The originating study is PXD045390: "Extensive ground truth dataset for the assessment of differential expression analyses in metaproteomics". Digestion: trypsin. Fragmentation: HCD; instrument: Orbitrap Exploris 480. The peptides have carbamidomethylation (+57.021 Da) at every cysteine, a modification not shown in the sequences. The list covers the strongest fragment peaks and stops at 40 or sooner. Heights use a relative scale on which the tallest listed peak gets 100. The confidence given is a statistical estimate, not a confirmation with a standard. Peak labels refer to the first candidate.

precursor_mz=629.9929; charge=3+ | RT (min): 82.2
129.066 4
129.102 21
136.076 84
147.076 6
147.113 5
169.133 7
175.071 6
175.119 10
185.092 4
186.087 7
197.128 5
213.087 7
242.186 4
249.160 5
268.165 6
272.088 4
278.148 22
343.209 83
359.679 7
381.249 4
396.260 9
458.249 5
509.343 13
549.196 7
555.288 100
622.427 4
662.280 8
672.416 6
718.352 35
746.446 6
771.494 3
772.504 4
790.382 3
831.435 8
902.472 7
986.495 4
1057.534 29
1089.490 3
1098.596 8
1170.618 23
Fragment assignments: y5 555.29, imm Y 136.08, y3 343.21, y6 718.35, b10 1057.53, b11 1170.62, y5^2+ 278.15, y1 175.12, internal KPVA 396.26, y7 831.44, b6 662.28, y10 1098.60, y8 902.47, y6^2+ 359.68, b5 549.20, internal PD 213.09, internal PV-CO 169.13, a2 147.08, internal PVA 268.17, b2 175.07, internal PV 197.13, b9 986.50, internal PD-CO 185.09, internal PVAI 381.25, b3-H2O 272.09, internal LK 242.19, b7 790.38
ID: SSDCVLKPVAIYPDPAR (99%)
Modifications: only the fixed ones; Molecular formula: C83H134N22O26S; Error: +0.4 ppm; Share of listed intensity explained: 85%; Bonds covered: 10 of 16; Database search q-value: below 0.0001; Observed mass: 1886.957 Da